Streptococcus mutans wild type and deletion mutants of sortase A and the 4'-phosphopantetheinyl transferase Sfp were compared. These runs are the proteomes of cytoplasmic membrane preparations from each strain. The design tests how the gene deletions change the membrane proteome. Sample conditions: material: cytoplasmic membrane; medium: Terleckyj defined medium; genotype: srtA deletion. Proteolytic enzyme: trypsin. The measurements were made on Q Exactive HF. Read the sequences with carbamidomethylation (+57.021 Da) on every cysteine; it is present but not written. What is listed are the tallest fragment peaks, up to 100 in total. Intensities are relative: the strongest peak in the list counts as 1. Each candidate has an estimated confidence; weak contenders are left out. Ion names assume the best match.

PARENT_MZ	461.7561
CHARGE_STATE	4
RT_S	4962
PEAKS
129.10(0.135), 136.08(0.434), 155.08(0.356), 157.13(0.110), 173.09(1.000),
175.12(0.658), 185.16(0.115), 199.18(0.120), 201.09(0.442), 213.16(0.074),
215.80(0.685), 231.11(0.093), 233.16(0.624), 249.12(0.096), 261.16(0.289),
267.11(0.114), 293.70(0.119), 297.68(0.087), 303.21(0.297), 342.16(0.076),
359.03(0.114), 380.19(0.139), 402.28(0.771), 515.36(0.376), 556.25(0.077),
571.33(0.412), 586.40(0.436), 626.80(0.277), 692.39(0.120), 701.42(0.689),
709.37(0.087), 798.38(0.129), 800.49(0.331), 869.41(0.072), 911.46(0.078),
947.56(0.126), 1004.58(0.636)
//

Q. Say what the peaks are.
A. 175.12 (y1), 303.21 (y2), 402.28 (y3), 515.36 (y4), 586.40 (y5), 293.70 (y5²⁺), 701.42 (y6), 800.49 (y7), 947.56 (y8), 1004.58 (y9), 571.33 (y10²⁺), 692.39 (y12²⁺), 201.09 (b2), 173.09 (a2), 185.16 (int(IV-CO)), 213.16 (int(IV)), 233.16 (int(FL-CO)), 261.16 (int(FL)), 267.11 (int(EH)), 342.16 (int(HGF)), 380.19 (int(LEH))

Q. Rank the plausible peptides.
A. AEFLLEHGFVDAIVKR
P(correct): 99%

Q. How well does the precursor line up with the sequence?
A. The calculated m/z equals 461.7571; accordingly, the error equals -2.1 ppm.

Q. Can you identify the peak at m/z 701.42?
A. That peak, m/z 701.42, is y6: the last 6 residues (DAIVKR), charge 1+.

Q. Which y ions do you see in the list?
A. y1, y2, y3, y4, y5, y6, y7, y8, y9, y10 and y12.